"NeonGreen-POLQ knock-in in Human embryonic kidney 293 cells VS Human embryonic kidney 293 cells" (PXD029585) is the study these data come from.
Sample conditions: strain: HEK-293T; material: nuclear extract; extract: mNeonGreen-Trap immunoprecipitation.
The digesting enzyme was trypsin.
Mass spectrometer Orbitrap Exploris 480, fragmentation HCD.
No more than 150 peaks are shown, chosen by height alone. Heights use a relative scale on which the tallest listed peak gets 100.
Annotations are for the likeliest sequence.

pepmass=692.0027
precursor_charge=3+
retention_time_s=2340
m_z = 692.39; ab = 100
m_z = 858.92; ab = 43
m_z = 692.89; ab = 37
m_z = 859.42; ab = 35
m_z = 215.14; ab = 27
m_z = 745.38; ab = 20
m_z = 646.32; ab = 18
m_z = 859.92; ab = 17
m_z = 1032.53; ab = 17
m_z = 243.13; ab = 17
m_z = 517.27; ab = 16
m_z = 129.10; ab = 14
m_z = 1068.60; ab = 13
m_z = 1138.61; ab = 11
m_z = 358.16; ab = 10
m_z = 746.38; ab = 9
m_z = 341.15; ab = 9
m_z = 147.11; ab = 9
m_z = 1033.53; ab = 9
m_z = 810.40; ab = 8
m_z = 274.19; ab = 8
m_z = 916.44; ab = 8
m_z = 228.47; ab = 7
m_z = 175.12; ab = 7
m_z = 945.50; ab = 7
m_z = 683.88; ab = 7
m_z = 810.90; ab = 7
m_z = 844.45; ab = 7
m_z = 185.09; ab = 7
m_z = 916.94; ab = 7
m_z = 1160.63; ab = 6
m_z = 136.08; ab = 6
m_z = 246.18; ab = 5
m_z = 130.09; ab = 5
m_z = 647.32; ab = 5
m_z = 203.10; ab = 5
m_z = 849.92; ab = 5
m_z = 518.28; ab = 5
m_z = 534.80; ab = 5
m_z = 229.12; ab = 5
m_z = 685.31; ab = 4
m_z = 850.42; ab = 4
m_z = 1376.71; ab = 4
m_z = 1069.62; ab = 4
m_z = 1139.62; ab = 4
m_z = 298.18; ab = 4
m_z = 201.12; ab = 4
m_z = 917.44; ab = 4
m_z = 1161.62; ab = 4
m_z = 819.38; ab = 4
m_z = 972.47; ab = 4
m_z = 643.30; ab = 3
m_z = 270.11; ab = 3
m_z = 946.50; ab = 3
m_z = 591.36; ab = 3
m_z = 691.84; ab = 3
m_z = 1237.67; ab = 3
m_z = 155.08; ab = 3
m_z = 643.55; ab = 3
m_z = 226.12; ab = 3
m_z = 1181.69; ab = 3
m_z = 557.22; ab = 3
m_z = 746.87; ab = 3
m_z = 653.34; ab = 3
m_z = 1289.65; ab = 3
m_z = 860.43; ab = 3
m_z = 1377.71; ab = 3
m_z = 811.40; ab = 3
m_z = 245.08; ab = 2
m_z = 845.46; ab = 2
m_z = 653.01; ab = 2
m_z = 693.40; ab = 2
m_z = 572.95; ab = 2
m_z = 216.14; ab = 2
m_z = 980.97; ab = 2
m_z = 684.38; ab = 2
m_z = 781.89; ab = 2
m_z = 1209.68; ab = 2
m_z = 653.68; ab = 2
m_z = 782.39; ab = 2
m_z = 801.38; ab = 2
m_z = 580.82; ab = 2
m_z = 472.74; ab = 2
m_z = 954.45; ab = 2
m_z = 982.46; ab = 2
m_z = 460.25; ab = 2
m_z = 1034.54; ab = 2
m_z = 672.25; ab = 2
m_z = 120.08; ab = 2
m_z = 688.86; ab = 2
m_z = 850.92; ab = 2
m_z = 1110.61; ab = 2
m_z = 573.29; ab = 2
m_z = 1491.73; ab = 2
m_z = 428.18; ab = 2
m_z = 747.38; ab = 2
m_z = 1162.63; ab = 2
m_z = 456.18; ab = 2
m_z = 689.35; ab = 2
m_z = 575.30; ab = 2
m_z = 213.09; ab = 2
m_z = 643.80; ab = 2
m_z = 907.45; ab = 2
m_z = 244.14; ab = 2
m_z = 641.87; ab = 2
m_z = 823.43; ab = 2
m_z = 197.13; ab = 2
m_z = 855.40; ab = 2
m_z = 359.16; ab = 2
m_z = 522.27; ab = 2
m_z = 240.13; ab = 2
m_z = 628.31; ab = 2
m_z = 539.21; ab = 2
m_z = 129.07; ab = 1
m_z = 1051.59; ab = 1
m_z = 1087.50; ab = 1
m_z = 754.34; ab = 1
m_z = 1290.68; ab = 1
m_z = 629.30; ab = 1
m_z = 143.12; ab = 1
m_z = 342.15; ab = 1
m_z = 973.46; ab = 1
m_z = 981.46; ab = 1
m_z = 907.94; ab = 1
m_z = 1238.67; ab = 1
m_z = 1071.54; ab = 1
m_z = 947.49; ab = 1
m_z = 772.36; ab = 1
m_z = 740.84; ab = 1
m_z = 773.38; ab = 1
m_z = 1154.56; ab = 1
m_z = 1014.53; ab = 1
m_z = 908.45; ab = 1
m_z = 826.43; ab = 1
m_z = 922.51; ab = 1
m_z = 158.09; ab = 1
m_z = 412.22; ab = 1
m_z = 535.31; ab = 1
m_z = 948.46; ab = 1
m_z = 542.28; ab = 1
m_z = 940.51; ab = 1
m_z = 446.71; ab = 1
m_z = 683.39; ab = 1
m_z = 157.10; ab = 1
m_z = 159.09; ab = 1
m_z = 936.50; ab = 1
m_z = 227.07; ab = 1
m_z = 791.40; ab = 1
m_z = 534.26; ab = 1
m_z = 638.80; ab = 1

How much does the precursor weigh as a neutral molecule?
The calculation (m/z − 1.00728) × 3 returns 2072.986 Da.

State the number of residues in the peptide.
20 residues in total.

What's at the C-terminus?
Arginine, written R.

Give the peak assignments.
internal GA at 129.07, internal PG at 155.08, y1-NH3 at 158.09, y1 at 175.12, internal DP-CO at 185.09, internal TV at 201.12, internal DP at 213.09, a2 at 215.14, a2 isotope at 216.14, internal PGA at 226.12, internal ED-H2O at 227.07, internal VE at 229.12, b2 at 243.13, b2 isotope at 244.14, internal ED at 245.08, internal DPG at 270.11, y2 at 274.19, internal DPGA at 341.15, internal DPGA isotope at 342.15, b3 at 358.16, b3 isotope at 359.16, internal PGADS at 428.18, y4 at 460.25, y5 at 517.27, y5 isotope at 518.28, internal PGADSE at 557.22, y17+++ at 572.95, y17+++ isotope at 573.29, y11++ at 580.82, y6-H2O at 628.31, y6 at 646.32, y6 isotope at 647.32, y13++ at 688.86, y13++ isotope at 689.35, y7 at 745.38, y15-NH3++ at 773.38, y15++ at 781.89, y15++ isotope at 782.39, y16++ at 810.40, y16++ isotope at 810.90, y16++ 2nd isotope at 811.40, y8 at 844.45, y8 isotope at 845.46, y17-H2O++ at 849.92, y17-H2O++ isotope at 850.42, y17-H2O++ 2nd isotope at 850.92, y17++ at 858.92, y17++ isotope at 859.42, y17++ 2nd isotope at 859.92, y17++ 3rd isotope at 860.43, y18++ at 916.44, y18++ isotope at 916.94, y18++ 2nd isotope at 917.44, y9 at 945.50, y9 isotope at 946.50, y10-H2O at 1014.53, y10 at 1032.53, y10 isotope at 1033.53, y10 2nd isotope at 1034.54, y11 at 1160.63, y13 at 1376.71, y13 isotope at 1377.71, y14 at 1491.73

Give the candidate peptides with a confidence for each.
#1 LEDPGADSEKSTVVEGGEVR - 99%
Another precursor seems to contribute: TTLPERPLTEVK (2+), giving y1 at 147.11, b2 at 203.10, y2 at 246.18, b5 at 542.28, y9 at 1068.60, b10 at 1138.61, y10 at 1181.69